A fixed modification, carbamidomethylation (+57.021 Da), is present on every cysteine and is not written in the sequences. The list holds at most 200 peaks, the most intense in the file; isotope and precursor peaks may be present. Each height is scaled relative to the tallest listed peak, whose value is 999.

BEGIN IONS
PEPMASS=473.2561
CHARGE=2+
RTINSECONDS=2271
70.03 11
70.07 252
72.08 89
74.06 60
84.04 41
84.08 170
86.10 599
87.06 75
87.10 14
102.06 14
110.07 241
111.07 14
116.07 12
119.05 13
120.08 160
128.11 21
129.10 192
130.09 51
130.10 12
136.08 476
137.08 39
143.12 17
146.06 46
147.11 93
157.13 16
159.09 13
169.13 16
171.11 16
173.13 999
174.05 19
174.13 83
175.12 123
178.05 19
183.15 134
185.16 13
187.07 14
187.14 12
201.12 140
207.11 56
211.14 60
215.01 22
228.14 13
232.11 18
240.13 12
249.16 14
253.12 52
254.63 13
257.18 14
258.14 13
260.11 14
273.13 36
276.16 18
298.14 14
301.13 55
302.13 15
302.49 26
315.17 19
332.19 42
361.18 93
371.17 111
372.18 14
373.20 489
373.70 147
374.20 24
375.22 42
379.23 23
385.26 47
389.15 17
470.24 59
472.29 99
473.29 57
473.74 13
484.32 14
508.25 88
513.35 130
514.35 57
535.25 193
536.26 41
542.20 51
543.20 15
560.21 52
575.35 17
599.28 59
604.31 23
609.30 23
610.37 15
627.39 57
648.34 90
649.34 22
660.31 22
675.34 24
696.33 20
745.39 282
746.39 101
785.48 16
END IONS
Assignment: SIPLCVEK [very strong, 99%]
PTMs: only the fixed ones | Precursor mass error: -2.6 ppm | Intensity explained: 62% | Cleavages seen: 6 of 7 | Protein match: Complement factor H (CFH, P08603) | Protein positions: 860-867 | Taxon: Homo sapiens | Measured neutral mass: 944.498 Da | Specificity: one end was not made by the enzyme
Peak assignments: Imm-P = 70.07 | Imm-V = 72.08 | Imm-E-H2O = 84.04 | Imm-K-NH3 = 84.08 | Imm-L/I = 86.10 | Imm-L/I+i = 87.10 | Imm-E = 102.06 | y(1)-H2O = 129.10 | y(1)-NH3 = 130.09 | y(1)-H2O+i = 130.10 | y(1) = 147.11 | a(2) = 173.13 | a(2)+i = 174.13 | internal-IP-CO = 183.15 | b(2) = 201.12 | internal-IP = 211.14 | internal-CV-CO = 232.11 | y(2)-H2O = 258.14 | internal-CV = 260.11 | y(2) = 276.16 | internal-PLC = 371.17 | internal-PLC+i = 372.18 | y(6)^2 = 373.20 | y(6)^2+i = 373.70 | y(3) = 375.22 | internal-PLCV = 470.24 | y(4) = 535.25 | y(4)+i = 536.26 | internal-PLCVE = 599.28 | y(5) = 648.34 | y(5)+i = 649.34 | y(6) = 745.39 | y(6)+i = 746.39

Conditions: Sample source (organism): Homo sapiens. The digest was prepared with trypsin. Spectra were acquired on Q Exactive HF.